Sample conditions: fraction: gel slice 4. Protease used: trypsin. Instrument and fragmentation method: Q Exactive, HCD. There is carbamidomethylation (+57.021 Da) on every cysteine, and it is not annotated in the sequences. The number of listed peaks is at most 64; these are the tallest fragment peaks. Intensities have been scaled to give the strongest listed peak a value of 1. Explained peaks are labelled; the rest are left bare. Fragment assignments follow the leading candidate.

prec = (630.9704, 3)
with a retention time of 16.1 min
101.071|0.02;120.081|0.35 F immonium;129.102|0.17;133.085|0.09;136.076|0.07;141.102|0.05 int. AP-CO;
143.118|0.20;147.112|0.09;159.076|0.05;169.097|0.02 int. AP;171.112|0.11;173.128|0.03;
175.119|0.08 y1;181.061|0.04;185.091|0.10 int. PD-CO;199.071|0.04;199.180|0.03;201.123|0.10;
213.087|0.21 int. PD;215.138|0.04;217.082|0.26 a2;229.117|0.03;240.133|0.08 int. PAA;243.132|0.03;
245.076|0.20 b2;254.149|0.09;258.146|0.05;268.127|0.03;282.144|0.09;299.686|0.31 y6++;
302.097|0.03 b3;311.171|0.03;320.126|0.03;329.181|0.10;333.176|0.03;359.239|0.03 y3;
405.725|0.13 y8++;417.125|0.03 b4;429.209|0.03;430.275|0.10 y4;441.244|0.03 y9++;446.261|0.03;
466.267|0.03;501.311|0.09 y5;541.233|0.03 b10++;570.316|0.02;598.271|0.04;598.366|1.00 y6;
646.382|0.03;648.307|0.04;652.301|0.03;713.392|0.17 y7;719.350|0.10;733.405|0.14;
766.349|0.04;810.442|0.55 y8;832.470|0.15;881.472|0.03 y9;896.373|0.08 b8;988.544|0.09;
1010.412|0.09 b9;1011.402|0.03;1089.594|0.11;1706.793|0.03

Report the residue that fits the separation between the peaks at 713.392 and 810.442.
Difference 97.050, in line with proline (P) (residue mass 97.053).

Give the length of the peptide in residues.
The peptide has 18 residues.

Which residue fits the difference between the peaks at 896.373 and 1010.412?
They sit 114.039 apart, and that matches asparagine (N) (residue mass 114.043).

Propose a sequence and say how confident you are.
1. DEGDKFGFNAPDPAALAR [99%]
Probably mixed in: AVTGVVSSILDAK, 2+, precursor 630.36. Ions: y1 147.112, b2 171.112, b4 329.181, y3 333.176, y4 446.261, y7 733.405, y8 832.470